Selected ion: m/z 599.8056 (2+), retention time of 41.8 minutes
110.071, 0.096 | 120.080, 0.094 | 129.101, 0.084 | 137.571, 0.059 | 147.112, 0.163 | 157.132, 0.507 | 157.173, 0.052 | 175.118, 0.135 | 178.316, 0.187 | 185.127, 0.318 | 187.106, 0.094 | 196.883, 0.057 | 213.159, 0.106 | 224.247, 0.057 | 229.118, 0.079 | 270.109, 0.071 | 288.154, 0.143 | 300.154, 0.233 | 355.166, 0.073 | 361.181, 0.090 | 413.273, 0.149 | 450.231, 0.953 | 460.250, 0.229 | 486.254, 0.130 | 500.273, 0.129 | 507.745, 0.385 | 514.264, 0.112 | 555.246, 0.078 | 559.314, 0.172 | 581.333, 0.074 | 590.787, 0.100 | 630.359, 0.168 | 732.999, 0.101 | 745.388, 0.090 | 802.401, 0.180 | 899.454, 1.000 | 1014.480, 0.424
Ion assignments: 157.13 -> a(2)+, 175.12 -> y(1)+, 185.13 -> b(2)+, 229.12 -> internal ID, 270.11 -> internal DPG, 300.15 -> b(3)+, 361.18 -> y(3)+, 450.23 -> y(9)++, 460.25 -> y(4)+, 507.75 -> y(10)++, 559.31 -> y(5)+, 630.36 -> y(6)+, 745.39 -> y(7)+, 802.40 -> y(8)+, 899.45 -> y(9)+, 1014.48 -> y(10)+
Putative peptide: AIDPGDAVVADR (prob. 99%)
Formula: C50H83N15O19
Explained intensity: 70%
Bonds covered: 9 of 11
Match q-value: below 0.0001
Precursor neutral mass: 1197.597 Da
Termini: one end was not made by the enzyme
Order taken from the database: A1-I2, A10-D11

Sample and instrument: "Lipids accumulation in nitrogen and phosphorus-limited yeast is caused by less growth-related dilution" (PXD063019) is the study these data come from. The study's record names Yarrowia lipolytica and Rhodotorula toruloides. Conditions of this sample: strain: IFO0880; material: cells; method: label-free data-dependent acquisition, Orbitrap Fusion Lumos. The proteins underwent trypsin digestion. Frag. method: HCD.